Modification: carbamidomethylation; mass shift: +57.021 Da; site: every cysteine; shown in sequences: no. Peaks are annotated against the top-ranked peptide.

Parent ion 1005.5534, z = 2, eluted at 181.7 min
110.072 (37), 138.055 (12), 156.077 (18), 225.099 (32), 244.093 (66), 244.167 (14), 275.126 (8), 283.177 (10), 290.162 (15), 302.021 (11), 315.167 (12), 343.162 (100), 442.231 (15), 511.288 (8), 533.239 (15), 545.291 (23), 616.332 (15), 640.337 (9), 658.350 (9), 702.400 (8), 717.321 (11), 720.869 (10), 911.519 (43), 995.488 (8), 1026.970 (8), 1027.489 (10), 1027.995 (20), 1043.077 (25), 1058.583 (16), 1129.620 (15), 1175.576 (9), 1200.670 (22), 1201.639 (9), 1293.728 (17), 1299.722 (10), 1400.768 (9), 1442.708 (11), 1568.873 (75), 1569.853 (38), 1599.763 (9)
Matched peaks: 244.093: b2 | 315.167: a3 | 343.162: b3 | 442.231: b4 | 511.288: internal PATVAA | 545.291: y5 | 616.332: y6 | 911.519: y9 | 1058.583: y10 | 1129.620: y11 | 1200.670: y12 | 1299.722: y13 | 1400.768: y14 | 1568.873: y16
Interpretation: NEVVPATVAAFPVVAPSVDK
Confidence in the match: 0.99
Chemical formula: C92H148N22O28 | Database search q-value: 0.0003 | Taxon: Homo sapiens

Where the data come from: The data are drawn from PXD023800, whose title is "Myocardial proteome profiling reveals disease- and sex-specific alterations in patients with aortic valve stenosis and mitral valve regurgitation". Species sampled: Homo sapiens. Cleaved with trypsin. These are HCD spectra.